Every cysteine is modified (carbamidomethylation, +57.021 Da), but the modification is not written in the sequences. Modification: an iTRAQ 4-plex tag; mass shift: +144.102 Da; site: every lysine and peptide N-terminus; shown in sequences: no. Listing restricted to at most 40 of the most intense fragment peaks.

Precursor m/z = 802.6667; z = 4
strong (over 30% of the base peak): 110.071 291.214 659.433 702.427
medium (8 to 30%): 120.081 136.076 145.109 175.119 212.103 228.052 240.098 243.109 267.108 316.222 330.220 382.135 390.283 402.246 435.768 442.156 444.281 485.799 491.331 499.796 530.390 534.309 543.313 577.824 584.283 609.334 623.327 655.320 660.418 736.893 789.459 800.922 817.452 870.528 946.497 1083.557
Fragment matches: y1 291.214; y2 390.283; y3 491.331; y5 702.427; y6 817.452; y7 946.497; y8 1083.557; b2 530.390; b3 659.433; b3²⁺ 330.220; b5 870.528; b5²⁺ 435.768; b6²⁺ 499.796; b7²⁺ 543.313; b8²⁺ 623.327; b10²⁺ 736.893; b11²⁺ 800.922; b7-H2O²⁺ 534.309; internal-PN 212.103; internal-NQ 243.109; internal-HE 267.108; internal-HED 382.135; internal-KE 402.246; imm(H) 110.071; imm(F) 120.081; imm(Y) 136.076; tag ion 145.109
First choice: IKEPNQSCINQYTFIHEDPNTVK - 0.99
Calculated monoisotopic mass: 3206.6396 Da | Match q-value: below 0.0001 | From protein: Inactive ribonuclease-like protein 10 (Rnase10, Q9D5A9) | Protein positions: 121-143 | Organism: Mus musculus | Observed mass: 3206.638 Da | Stretches of unproven order: I1-K2, P4-N5, I9-N10, Y12-I15, P19-N20

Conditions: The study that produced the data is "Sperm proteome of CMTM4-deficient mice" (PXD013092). The specimen is from Mus musculus. The protein sample was treated with trypsin for digestion. The instrument in this experiment was Q Exactive.